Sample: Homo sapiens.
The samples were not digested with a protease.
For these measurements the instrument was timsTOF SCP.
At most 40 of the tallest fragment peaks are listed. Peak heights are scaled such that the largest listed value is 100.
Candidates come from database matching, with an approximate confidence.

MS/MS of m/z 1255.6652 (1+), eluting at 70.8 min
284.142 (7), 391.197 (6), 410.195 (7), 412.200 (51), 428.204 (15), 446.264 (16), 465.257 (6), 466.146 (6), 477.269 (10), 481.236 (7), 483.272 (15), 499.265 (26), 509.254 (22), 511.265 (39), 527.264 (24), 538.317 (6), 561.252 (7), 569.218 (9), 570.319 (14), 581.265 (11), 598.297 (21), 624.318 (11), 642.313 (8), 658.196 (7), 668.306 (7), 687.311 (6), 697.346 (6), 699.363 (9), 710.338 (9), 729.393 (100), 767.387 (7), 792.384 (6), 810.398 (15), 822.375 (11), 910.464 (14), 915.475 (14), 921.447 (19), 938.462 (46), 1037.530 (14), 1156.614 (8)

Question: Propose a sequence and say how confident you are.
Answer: {"VPGSWPWQVSL": "very high"}

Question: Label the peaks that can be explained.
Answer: 446.264 y(4) | 729.393 y(6) | 915.475 y(7) | 527.264 b(5) | 624.318 b(6) | 810.398 b(7) | 938.462 b(8) | 1037.530 b(9) | 509.254 b(5)-H2O | 792.384 b(7)-H2O | 921.447 b(8)-NH3 | 499.265 a(5) | 910.464 a(8) | 284.142 int(WP) | 412.200 int(PWQ) | 511.265 int(PWQV) | 598.297 int(PWQVS)

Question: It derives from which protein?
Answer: Chymotrypsinogen B2 (CTRB2, Q6GPI1), residues 41 to 51; number of other genes with the same peptide: 3.

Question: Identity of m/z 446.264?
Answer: The ion at m/z 446.264 is y(4), corresponding to the last 4 residues (QVSL), charge 1+.